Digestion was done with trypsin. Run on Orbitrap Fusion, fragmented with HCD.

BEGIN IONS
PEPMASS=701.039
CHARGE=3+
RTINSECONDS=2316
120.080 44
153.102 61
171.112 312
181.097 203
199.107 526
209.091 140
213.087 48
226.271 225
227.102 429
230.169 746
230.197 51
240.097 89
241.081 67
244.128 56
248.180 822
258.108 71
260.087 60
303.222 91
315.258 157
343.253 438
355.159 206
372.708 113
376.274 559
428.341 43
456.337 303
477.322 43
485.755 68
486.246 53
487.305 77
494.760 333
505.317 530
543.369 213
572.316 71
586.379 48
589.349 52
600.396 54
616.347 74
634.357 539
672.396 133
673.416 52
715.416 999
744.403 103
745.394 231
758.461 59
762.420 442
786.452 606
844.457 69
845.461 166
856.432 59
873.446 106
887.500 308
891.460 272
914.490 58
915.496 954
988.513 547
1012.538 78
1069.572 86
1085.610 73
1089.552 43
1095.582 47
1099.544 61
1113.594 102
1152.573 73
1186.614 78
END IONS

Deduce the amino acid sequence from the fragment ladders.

Precursor: m/z 701.039; charge: 3+; neutral mass: 2100.095 Da.

y ladder from the C-terminus, baseline water + proton = 19.018:
y1 376.274: +357.256 = K(+229.16)
y2 505.317: +129.043 = E
y3 634.357: +129.040 = E
y4 762.420: +128.063 = Q
y5 891.460: +129.040 = E
y6 988.513: +97.053 = P
y7 1089.552: +101.039 = T
y8 1186.614: +97.062 = P
Going from the last y ion to the whole peptide (MH+): 914.49 = a gap, not read here

The b ions, taken from the N-terminus, build up from a proton (1.007):
b1 343.253: +342.246 = L/I with the terminal +229.16
b2 456.337: +113.084 = L/I
b3 543.369: +87.032 = S
b4 600.396: +57.027 = G
b5 715.416: +115.020 = D
b6 786.452: +71.036 = A
b7 915.496: +129.044 = E
b9 1113.594: +198.098 = a mass that would fit P + T

The peptide matched here is (+229.16)-LISGDAEPTPEQEEK(+229.16); its mass is calculated as 2100.099 Da. Note that the steps do not separate L from I.

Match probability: 99%
Peak annotations:
PT-CO internal 171.11
PT-H2O internal 181.10
PT internal 199.11
EP-H2O internal 209.09
EP internal 227.10
intact tag 230.17
EQ-H2O internal 240.10
EQ internal 258.11
SGD internal 260.09
a1 315.26
b1 343.25
PEQ internal 355.16
y4-H2O++ 372.71
y1 376.27
a2 428.34
b2 456.34
y6-H2O++ 485.76
y6-NH3++ 486.25
y2-H2O 487.31
y6++ 494.76
y2 505.32
b3 543.37
b4 600.40
y3-H2O 616.35
y3 634.36
b5 715.42
y4-H2O 744.40
y4-NH3 745.39
a6 758.46
y4 762.42
b6 786.45
y5-H2O 873.45
a7 887.50
y5 891.46
b7 915.50
y6 988.51
y7 1089.55
b9-H2O 1095.58
b9 1113.59
y8 1186.61